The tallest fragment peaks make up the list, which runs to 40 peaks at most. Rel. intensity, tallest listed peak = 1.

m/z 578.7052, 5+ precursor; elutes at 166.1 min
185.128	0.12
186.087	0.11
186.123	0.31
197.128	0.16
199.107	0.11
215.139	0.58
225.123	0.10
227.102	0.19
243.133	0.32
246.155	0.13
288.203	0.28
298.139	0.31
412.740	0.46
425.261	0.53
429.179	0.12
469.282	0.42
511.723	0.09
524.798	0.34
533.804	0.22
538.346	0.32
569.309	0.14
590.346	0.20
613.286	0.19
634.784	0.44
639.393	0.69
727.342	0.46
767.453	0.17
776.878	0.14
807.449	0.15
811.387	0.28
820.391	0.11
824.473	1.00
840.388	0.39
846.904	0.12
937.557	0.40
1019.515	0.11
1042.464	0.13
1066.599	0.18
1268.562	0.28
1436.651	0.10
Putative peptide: GKPEAMPEHFTIDVSALELGQTLHIR
Posterior probability: 0.99
Molecular formula: C128H205N35O39S
Error: +1.4 ppm
Backbone bonds with an ion: 15 of 25
Source protein: Large ribosomal subunit protein bL25 (rplY, Q8KCQ1)
Position in protein: 133-158
Residues whose order the peaks leave open: G1-K2, P3-E8, H9-T11, I12-D13, I25-R26
Annotation: y7 824.473, y5 639.393, int. TI 215.139, y3 425.261, b13++ 727.342, y7++ 412.740, y8++ 469.282, y8 937.557, b8 840.388, y9-H2O++ 524.798, y4 538.346, int. LE 243.133, b2 186.123, int. PEA 298.139, y2 288.203, b15-H2O++ 811.387, y9++ 533.804, y10++ 590.346, int. PE 227.102, b11++ 613.286, y9 1066.599, y6 767.453, int. TI-H2O 197.128, y7-NH3 807.449, b14++ 776.878, b16-H2O++ 846.904, int. AL 185.128, int. PEAM 429.179, b15++ 820.391, int. GQ 186.087, int. PE-CO 199.107, b13-NH3 1436.651, int. LE-H2O 225.123

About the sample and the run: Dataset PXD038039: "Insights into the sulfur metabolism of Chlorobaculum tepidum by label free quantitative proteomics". The sample originates from Chlorobaculum tepidum TLS. Conditions of this sample: material: whole cell lysate; time: 20 hours post incubation. Cleavage enzyme: trypsin. Peptides were fragmented with HCD.